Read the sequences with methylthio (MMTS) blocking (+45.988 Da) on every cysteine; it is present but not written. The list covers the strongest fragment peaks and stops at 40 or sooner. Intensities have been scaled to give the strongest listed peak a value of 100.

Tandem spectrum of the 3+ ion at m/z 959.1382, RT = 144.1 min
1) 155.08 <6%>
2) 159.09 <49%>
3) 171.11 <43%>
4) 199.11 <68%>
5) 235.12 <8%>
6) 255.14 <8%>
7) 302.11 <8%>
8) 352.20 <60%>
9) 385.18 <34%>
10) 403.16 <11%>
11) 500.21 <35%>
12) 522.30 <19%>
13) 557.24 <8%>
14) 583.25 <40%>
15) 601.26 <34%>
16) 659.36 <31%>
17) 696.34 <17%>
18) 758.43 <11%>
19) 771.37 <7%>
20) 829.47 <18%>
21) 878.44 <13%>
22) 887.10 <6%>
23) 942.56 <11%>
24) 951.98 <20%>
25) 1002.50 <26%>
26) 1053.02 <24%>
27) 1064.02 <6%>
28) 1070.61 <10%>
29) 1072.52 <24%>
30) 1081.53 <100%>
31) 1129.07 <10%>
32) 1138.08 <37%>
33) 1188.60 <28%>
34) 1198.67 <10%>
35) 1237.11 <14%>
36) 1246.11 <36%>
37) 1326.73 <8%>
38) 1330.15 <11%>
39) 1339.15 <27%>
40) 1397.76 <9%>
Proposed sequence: [+26.0157]-TAWDTLGTTFNDEAQQQLAVHGLPHV
How sure: good
Also possible: none in contention
Calculated monoisotopic mass: 2874.3937 Da; Mass error: -0.3 ppm; Share of listed intensity explained: 94%; Taxon: Heligmosomoides polygyrus; Observed mass: 2874.393 Da
Ions assigned: 159.09 = imm W; 171.11 = a2; 199.11 = b2; 235.12 = internal PH; 255.14 = y2; 302.11 = internal WD; 352.20 = y3; 403.16 = internal WDT; 500.21 = b4; 522.30 = y5; 583.25 = b5-H2O; 601.26 = b5; 659.36 = y6; 696.34 = b6-H2O; 758.43 = y7; 771.37 = b7; 829.47 = y8; 878.44 = y16^2+; 942.56 = y9; 951.98 = y17^2+; 1002.50 = y18^2+; 1053.02 = y19^2+; 1070.61 = y10; 1072.52 = y20-H2O^2+; 1081.53 = y20^2+; 1129.07 = y21-H2O^2+; 1138.08 = y21^2+; 1188.60 = y22^2+; 1198.67 = y11; 1237.11 = y23-H2O^2+; 1246.11 = y23^2+; 1326.73 = y12; 1330.15 = y24-H2O^2+; 1339.15 = y24^2+; 1397.76 = y13

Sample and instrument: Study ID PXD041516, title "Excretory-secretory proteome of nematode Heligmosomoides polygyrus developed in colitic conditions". Sample species: Heligmosomoides polygyrus bakeri. Proteins were cut into peptides with trypsin. Instrument for these spectra: LTQ Orbitrap Elite.